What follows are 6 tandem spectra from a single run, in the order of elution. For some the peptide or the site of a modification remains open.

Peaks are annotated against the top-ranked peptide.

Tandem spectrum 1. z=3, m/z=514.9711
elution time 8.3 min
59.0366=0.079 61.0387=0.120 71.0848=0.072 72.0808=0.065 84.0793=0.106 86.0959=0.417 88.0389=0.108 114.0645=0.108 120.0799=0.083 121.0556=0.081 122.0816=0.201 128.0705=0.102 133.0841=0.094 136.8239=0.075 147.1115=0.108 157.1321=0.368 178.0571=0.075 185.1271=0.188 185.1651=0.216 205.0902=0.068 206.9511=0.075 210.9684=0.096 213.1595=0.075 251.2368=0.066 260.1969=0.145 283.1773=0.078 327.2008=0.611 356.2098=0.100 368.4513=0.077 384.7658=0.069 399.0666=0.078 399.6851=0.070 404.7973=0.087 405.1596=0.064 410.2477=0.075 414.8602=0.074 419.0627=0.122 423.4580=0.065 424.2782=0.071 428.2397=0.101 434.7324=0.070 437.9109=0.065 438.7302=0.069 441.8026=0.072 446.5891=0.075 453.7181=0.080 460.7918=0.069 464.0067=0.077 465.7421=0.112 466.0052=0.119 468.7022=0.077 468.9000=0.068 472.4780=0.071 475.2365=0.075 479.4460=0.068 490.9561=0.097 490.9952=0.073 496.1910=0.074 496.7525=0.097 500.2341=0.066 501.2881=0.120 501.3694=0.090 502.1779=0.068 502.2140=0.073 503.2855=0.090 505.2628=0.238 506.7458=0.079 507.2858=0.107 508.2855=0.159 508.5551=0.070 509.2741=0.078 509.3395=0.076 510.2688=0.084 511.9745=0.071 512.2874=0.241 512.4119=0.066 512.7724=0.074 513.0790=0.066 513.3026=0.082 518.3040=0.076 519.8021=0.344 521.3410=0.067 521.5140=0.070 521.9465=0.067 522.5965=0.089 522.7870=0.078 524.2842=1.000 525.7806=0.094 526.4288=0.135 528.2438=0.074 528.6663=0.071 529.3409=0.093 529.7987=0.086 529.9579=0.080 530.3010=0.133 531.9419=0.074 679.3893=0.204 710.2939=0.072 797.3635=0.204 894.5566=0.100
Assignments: none made
Suggested sequence: not identified
Precursor neutral mass: 1541.891 Da

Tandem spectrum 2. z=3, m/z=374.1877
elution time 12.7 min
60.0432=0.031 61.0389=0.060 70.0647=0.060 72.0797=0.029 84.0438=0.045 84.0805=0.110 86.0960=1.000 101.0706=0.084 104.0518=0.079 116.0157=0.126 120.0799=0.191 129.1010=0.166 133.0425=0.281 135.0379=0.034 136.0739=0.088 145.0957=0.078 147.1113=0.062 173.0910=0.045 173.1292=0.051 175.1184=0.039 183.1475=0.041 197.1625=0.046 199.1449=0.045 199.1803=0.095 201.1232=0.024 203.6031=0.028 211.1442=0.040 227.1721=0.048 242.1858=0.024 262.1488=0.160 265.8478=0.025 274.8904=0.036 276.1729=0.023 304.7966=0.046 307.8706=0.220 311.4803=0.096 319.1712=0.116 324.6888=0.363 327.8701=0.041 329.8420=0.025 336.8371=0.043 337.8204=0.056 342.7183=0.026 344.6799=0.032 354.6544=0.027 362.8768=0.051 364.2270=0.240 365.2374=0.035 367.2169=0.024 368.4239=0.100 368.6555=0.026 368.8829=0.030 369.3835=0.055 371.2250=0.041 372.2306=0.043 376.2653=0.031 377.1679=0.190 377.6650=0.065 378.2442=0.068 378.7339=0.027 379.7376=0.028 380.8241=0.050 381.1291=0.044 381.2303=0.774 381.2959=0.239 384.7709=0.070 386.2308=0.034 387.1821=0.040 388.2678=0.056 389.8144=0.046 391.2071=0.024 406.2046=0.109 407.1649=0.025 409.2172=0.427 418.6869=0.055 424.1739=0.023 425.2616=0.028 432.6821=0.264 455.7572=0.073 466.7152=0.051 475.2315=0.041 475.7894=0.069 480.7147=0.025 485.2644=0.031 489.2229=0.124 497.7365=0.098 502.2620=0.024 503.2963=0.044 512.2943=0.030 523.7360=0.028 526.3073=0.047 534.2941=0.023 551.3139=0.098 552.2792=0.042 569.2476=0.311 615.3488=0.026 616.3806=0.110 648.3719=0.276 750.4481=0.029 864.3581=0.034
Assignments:
m/z 175.1184: y1 +R
m/z 319.1712: y3 +SG
m/z 406.2046: y4 +S
m/z 203.6031: y4++
m/z 276.1729: b2 +FK
m/z 552.2792: b4 +FE
m/z 60.0432: Imm-S
m/z 84.0438: Imm-E-H2O
m/z 84.0805: Imm-K-NH3
m/z 120.0799: Imm-F
m/z 136.0739: Imm-Y
Suggested sequence: FKFEYSSGR - very weak
Precursor neutral mass: 1119.541 Da

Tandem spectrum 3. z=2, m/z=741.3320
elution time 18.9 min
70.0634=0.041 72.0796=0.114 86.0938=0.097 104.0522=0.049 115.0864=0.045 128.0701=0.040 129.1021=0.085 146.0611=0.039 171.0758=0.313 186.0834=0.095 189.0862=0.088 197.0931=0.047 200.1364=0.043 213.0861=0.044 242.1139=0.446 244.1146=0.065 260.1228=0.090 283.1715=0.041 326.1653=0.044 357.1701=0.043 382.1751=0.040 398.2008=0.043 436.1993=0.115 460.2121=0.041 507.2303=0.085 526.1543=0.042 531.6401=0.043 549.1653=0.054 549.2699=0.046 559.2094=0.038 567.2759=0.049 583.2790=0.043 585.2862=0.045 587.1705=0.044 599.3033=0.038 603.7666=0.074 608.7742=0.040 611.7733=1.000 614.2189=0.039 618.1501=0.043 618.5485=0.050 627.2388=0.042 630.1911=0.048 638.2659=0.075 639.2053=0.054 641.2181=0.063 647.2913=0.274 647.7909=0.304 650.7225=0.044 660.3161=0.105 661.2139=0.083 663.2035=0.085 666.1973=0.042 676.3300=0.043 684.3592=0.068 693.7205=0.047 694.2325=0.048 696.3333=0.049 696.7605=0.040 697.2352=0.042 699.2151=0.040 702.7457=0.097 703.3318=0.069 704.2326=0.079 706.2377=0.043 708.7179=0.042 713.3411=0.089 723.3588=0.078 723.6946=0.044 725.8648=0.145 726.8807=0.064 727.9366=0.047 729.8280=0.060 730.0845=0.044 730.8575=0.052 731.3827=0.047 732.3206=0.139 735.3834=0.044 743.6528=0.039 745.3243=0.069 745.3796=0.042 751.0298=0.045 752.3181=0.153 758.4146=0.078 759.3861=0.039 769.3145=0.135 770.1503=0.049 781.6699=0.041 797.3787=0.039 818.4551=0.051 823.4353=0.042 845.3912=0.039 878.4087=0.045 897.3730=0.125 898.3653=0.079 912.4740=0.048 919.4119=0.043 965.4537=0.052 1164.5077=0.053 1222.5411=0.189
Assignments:
m/z 436.1993: y4
m/z 507.2303: y5 +A
m/z 638.2659: y6 +M
m/z 769.3145: y7 +M
m/z 897.3730: y8 +Q
m/z 1222.5411: y11 +PDL
m/z 611.7733: y11++
m/z 647.2913: y12++ +A
m/z 189.0862: b2 +ST
m/z 260.1228: b3 +A
m/z 357.1701: b4 +P
m/z 585.2862: b6 +DL
m/z 713.3411: b7 +Q
m/z 171.0758: b2-H2O
m/z 242.1139: b3-H2O
m/z 567.2759: b6-H2O
m/z 696.3333: b7-NH3
m/z 732.3206: p-H2O++
m/z 213.0861: internal PD
m/z 70.0634: Imm-P
m/z 86.0938: Imm-L/I
m/z 104.0522: Imm-M
m/z 647.7909: y12++ M+1
Suggested sequence: STAPDLQMMASACR - very strong
Precursor error: +1.5 ppm
Backbone bonds with an ion: 8 of 13
Precursor neutral mass: 1480.649 Da

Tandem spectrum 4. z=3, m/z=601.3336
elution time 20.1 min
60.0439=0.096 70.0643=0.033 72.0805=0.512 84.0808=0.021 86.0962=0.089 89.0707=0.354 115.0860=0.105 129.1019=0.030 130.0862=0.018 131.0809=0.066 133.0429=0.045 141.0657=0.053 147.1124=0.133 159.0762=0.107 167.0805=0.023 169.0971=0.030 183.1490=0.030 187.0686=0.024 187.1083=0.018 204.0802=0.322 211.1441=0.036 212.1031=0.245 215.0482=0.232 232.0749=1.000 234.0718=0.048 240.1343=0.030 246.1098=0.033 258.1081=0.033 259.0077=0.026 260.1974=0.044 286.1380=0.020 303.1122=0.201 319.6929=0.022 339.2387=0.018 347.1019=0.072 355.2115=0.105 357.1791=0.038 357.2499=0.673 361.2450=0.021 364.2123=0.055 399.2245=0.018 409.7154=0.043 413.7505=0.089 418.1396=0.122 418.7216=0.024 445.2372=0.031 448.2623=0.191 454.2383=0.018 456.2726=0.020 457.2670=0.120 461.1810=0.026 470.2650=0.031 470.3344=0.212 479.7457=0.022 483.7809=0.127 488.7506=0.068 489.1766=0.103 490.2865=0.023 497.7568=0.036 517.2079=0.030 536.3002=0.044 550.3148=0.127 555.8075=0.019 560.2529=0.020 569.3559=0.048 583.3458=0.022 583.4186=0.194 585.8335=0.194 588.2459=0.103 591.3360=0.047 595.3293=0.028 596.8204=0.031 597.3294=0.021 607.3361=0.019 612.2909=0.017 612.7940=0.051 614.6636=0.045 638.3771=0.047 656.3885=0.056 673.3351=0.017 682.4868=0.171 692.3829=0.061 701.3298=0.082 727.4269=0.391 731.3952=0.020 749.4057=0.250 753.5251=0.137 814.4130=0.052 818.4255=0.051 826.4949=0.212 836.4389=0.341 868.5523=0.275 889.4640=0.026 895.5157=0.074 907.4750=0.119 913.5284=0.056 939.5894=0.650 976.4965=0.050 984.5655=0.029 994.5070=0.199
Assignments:
m/z 147.1124: y1 +K
m/z 260.1974: y2 +L
m/z 361.2450: y3 +T
m/z 490.2865: y4 +E
m/z 591.3360: y5 +T
m/z 692.3829: y6 +T
m/z 749.4057: y7 +G
m/z 836.4389: y8 +S
m/z 418.7216: y8++
m/z 907.4750: y9 +A
m/z 454.2383: y9++
m/z 976.4965: y10 +S(-h2o)
m/z 488.7506: y10++
m/z 456.2726: b3 +RWL
m/z 569.3559: b4 +L
m/z 656.3885: b5 +S
m/z 727.4269: b6 +A
m/z 364.2123: b6++
m/z 826.4949: b7 +V
m/z 413.7505: b7++
m/z 895.5157: b8 +S(-h2o)
m/z 448.2623: b8++
m/z 483.7809: b9++ +A
m/z 555.8075: b11++ +SG
m/z 129.1019: y1-H2O
m/z 130.0862: y1-NH3
m/z 731.3952: y7-H2O
m/z 818.4255: y8-H2O
m/z 409.7154: y8-H2O++
m/z 889.4640: y9-H2O
m/z 445.2372: y9-H2O++
m/z 479.7457: y10-H2O++
m/z 638.3771: b5-H2O
m/z 319.6929: b5-H2O++
m/z 355.2115: b6-H2O++
m/z 597.3294: b12-H2O++
m/z 595.3293: p-H2O+++
m/z 240.1343: internal AVS(-h2o)
m/z 246.1098: internal SGT
m/z 60.0439: Imm-S
m/z 72.0805: Imm-V
m/z 84.0808: Imm-K-NH3
m/z 86.0962: Imm-L/I
Suggested sequence: RWLLSAVS(-h2o)ASGTTETLK - moderate; or RWLLSAVSAS(-h2o)GTTETLK - very weak
Precursor neutral mass: 1800.979 Da

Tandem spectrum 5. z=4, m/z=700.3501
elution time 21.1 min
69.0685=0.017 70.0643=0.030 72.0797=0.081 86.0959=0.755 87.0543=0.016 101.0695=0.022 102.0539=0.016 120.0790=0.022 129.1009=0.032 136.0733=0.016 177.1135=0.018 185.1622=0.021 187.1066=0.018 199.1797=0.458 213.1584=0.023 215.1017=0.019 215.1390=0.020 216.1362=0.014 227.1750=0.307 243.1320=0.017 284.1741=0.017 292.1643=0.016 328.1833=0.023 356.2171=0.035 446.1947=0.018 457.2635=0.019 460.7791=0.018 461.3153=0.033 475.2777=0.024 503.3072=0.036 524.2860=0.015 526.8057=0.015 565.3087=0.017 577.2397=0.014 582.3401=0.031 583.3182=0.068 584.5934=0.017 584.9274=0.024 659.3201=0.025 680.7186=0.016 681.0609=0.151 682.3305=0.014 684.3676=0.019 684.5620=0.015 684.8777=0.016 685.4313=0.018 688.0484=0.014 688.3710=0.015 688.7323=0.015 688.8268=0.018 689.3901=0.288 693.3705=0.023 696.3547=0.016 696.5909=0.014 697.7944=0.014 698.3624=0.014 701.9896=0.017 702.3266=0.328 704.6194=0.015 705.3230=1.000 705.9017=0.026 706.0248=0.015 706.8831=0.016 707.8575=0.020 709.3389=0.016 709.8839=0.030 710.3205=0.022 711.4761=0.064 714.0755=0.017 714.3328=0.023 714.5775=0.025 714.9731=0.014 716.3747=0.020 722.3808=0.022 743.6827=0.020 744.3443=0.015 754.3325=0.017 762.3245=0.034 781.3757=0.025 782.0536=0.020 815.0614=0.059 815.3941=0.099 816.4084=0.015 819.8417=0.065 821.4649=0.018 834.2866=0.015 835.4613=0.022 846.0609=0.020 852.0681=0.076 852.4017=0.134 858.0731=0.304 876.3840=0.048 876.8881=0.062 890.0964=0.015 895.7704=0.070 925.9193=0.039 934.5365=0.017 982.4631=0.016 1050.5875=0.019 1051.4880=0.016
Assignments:
m/z 524.2860: y4
m/z 754.3325: y6 +DD
m/z 446.1947: y7++ +H
m/z 577.2397: y9++ +DF
m/z 762.3245: y12++ +NQQ
m/z 819.8417: y13++ +N(deam)
m/z 876.3840: y14++ +L
m/z 584.5934: y14+++
m/z 925.9193: y15++ +V
m/z 982.4631: y16++ +I
m/z 743.6827: y18+++ +QH
m/z 781.3757: y19+++ +L
m/z 815.0614: y20+++ +T
m/z 858.0731: y21+++ +E
m/z 895.7704: y22+++ +I
m/z 227.1750: b2 +II
m/z 356.2171: b3 +E
m/z 457.2635: b4 +T
m/z 835.4613: b7 +LQH
m/z 199.1797: a2
m/z 187.1066: internal VS
m/z 213.1584: internal IV
m/z 215.1017: internal DV
m/z 215.1390: internal TL
m/z 243.1320: internal IE
m/z 72.0797: Imm-V
m/z 86.0959: Imm-L/I
m/z 87.0543: Imm-N
m/z 101.0695: Imm-Q
m/z 102.0539: Imm-E
m/z 120.0790: Imm-F
m/z 136.0733: Imm-Y
m/z 584.9274: y14+++ M+1
m/z 815.3941: y20+++ M+1
m/z 876.8881: y14++ M+1
Suggested sequence: IIETLQHIVLN(deam)NQQDFHDDVSYR - moderate; or IIETLQHIVLNN(deam)QQDFHDDVSYR - very weak
Precursor neutral mass: 2797.371 Da

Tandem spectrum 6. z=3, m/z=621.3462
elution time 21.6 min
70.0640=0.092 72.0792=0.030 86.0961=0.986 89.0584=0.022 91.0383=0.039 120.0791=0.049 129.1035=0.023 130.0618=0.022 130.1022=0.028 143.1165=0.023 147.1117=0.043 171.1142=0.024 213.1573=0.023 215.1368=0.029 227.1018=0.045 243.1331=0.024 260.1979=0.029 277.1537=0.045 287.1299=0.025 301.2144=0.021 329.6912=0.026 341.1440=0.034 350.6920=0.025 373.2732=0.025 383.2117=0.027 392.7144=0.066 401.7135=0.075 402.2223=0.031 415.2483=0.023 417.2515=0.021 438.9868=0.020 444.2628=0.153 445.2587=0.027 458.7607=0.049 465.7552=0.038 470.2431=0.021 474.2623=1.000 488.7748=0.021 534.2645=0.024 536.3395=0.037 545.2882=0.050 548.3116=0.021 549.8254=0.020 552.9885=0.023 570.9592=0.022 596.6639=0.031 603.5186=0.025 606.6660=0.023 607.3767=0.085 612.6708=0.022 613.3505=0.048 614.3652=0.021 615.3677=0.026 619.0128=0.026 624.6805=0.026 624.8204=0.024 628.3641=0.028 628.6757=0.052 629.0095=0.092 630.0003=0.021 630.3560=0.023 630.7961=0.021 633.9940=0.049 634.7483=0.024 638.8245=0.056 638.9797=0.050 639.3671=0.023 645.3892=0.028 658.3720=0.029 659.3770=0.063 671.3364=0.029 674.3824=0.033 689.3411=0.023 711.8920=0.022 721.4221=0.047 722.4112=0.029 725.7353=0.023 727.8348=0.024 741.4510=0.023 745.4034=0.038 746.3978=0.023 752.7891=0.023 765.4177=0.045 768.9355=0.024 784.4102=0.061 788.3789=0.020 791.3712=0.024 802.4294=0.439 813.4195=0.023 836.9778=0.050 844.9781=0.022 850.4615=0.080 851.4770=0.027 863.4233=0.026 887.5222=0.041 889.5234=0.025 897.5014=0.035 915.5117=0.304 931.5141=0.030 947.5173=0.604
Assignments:
m/z 147.1117: y1 +K
m/z 260.1979: y2 +L
m/z 536.3395: y4 +YL
m/z 607.3767: y5 +A
m/z 721.4221: y6 +N
m/z 850.4615: y7 +E
m/z 947.5173: y8 +P
m/z 474.2623: y8++
m/z 659.3770: y12++
m/z 545.2882: b5
m/z 658.3720: b6 +I
m/z 329.6912: b6++
m/z 745.4034: b7 +S
m/z 802.4294: b8 +G
m/z 401.7135: b8++
m/z 915.5117: b9 +L
m/z 465.7552: y8-NH3++
m/z 784.4102: b8-H2O
m/z 392.7144: b8-H2O++
m/z 897.5014: b9-H2O
m/z 931.5141: p++
m/z 215.1368: internal LE-CO
m/z 227.1018: internal PE
m/z 243.1331: internal LE
m/z 277.1537: internal YL
m/z 341.1440: internal PEN
m/z 70.0640: Imm-P
m/z 86.0961: Imm-L/I
Suggested sequence: SSKLEISGLPENAYLLK - very strong
Precursor error: -1.6 ppm
Backbone bonds with an ion: 11 of 16
Precursor neutral mass: 1861.017 Da
Peptide ends: one end was not made by the enzyme

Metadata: Enzymatic digestion was performed using trypsin. Precursors were fragmented using CID.